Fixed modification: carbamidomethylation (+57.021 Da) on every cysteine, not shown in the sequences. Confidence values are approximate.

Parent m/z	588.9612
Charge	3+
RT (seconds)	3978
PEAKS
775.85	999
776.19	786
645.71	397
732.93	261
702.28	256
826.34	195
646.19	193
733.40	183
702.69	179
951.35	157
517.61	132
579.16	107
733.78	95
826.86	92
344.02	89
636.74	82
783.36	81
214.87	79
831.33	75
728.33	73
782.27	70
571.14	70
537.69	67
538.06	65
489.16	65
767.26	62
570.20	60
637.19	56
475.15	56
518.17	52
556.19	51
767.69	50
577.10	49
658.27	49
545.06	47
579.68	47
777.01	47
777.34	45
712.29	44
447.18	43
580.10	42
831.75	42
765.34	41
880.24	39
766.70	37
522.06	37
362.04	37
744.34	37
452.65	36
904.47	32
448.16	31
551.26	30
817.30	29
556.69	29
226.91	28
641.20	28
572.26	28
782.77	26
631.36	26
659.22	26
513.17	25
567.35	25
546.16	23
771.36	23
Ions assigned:
- 641.20: y5
- 712.29: y6
- 783.36: y7
- 645.71: y12++
- 702.28: y13++
- 775.85: y14++
- 517.61: y14+++
- 826.34: y15++
- 475.15: b4
- 765.34: y7-H2O
- 636.74: b12++ or y12-H2O++
Match: ITFIDTPGHAAFTAM(+15.99)R (0.99)
Modified residues: oxidation on M15 | Chemical formula: C79H121N21O23S | Theoretical neutral mass: 1763.8665 Da | Error: -2.7 ppm | Matched intensity: 36% | Bonds covered: 7 of 15 | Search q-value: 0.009

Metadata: Biological source: Rhizobium cf. leguminosarum. Protease: trypsin. Fragmentation: CID; instrument: LTQ Orbitrap Elite. Fragment masses are of low resolution, good to about 0.5 m/z.